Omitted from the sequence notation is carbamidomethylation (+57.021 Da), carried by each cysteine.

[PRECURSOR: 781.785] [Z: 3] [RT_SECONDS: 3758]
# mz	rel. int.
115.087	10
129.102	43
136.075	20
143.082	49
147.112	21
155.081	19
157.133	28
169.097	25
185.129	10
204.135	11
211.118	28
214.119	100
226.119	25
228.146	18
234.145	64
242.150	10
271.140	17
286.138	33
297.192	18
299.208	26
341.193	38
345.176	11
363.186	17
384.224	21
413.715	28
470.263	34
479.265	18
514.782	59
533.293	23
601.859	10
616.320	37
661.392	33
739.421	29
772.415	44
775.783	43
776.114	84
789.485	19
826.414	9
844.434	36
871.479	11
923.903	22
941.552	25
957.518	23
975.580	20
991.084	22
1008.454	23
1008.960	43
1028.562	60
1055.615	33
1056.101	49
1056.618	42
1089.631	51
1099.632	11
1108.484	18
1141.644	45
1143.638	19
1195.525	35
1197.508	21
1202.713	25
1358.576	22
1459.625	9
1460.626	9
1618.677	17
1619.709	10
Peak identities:
147.11 → y1 +K
234.15 → y2 +S
363.19 → y3 +E
533.29 → y5 +AV
661.39 → y6 +K
789.49 → y7 +K
975.58 → y9 +SV
1089.63 → y10 +N
1202.71 → y11 +L
601.86 → y11++
228.15 → b2 +AR
844.43 → b8
957.52 → b9 +I
479.27 → b9++
1028.56 → b10 +A
514.78 → b10++
1141.64 → b11 +I
941.55 → b18++
991.08 → b19++ +V
1055.62 → b20++ +E
129.10 → y1-H2O
345.18 → y3-H2O
211.12 → b2-NH3
826.41 → b8-H2O
413.72 → b8-H2O++
470.26 → b9-H2O++
775.78 → precursor-H2O+++
776.11 → precursor-NH3+++
157.13 → int(IA-CO)
185.13 → int(IA)
299.21 → int(KAV)
Top candidate: ARPMSLSTIAILNSVKKAVESK (0.99)
Modifications: none; Protein match: Condensin-2 complex subunit D3 (NCAPD3, P42695); Taxon: Homo sapiens; Precursor neutral mass: 2342.333 Da; Order taken from the database: A1-R2, P3-T8, S14-V15

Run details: The sample was taken from Homo sapiens. enzyme=trypsin. Note that fragmentation was by HCD.